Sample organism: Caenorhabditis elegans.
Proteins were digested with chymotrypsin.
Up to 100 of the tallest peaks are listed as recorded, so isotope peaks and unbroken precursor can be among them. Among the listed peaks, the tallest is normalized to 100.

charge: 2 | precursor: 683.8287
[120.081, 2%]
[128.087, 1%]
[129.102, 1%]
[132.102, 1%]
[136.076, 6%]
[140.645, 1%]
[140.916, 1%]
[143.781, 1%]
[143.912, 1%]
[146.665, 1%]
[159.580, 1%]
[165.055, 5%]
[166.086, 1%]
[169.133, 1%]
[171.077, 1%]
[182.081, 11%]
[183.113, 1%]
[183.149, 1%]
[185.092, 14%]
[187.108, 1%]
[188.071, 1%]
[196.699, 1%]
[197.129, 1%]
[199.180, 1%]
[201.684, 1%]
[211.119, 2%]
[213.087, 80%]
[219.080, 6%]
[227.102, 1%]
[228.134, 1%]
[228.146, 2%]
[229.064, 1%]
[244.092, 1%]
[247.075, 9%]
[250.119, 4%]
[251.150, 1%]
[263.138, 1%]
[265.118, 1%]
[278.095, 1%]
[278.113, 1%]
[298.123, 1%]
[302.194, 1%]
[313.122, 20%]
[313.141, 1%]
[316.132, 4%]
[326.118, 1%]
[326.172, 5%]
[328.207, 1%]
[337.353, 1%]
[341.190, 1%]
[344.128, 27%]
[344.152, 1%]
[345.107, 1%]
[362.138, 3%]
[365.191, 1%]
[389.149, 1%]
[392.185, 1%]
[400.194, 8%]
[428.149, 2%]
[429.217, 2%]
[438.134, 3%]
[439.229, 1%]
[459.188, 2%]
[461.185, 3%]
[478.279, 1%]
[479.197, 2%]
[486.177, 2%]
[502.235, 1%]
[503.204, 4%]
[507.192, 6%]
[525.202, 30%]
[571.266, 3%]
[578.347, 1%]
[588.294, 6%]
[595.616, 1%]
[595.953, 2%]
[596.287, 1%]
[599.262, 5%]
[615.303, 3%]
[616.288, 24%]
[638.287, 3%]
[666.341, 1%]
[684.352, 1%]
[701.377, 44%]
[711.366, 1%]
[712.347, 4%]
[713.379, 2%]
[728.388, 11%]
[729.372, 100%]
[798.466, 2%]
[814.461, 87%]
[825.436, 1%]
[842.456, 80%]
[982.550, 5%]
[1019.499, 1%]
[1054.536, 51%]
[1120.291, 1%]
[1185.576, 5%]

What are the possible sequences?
{"ARGDCLIIPDMY": "confident"}

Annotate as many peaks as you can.
Imm-Y: 136.076
y1: 182.081
int PD-28: 185.092
b2-17: 211.119
int PD: 213.087
int DM-28: 219.080
b2: 228.146
int DM: 247.075
y2: 313.122
int IPD: 326.172
int PDM: 344.128
b7^2: 365.191
int GDCL: 389.149
b4: 400.194
y3: 428.149
b5-17: 486.177
b5: 503.204
y4-18: 507.192
y4: 525.202
a6: 588.294
b6-17: 599.262
b6: 616.288
y5: 638.287
a7: 701.377
b7-18: 711.366
b7-17: 712.347
b7: 729.372
a8: 814.461
b8-17: 825.436
b8: 842.456
b10: 1054.536
b11: 1185.576

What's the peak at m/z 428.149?
You are looking at y3 at m/z 428.149, which corresponds to the last 3 residues (DMY), charge 1+.

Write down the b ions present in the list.
b2, b4, b5, b6, b7, b8, b10 and b11.

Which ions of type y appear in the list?
y1, y2, y3, y4 and y5.